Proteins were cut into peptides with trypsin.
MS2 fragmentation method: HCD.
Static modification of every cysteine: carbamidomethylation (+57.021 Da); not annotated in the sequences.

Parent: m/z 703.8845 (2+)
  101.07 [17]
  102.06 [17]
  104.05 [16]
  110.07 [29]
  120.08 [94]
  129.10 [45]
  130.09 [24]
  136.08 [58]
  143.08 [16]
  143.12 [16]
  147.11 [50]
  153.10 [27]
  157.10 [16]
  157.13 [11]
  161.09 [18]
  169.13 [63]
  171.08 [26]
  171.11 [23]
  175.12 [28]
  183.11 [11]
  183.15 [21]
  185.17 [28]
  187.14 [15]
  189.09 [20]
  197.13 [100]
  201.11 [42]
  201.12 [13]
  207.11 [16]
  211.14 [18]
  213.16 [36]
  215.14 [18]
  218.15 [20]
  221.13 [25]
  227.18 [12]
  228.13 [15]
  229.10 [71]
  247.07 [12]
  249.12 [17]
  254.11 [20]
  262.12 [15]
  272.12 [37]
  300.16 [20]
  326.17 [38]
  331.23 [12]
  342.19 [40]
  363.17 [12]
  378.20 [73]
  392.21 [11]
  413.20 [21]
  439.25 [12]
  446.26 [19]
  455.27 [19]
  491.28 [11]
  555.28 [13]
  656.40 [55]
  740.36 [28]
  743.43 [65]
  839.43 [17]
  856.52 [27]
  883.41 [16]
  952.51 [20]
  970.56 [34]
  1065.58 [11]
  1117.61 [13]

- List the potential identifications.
  PMILLVGQYSTGK, probable

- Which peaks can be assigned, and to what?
  101.07 (immonium Q); 104.05 (immonium M); 129.10 (y1-H2O); 130.09 (y1-NH3); 136.08 (immonium Y); 147.11 (y1); 201.11 (a2); 229.10 (b2); 342.19 (b3); 392.21 (y4); 455.27 (b4); 555.28 (y5); 740.36 (y7); 839.43 (y8); 952.51 (y9); 1065.58 (y10)

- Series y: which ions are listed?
  y1, y4, y5, y7, y8, y9 and y10.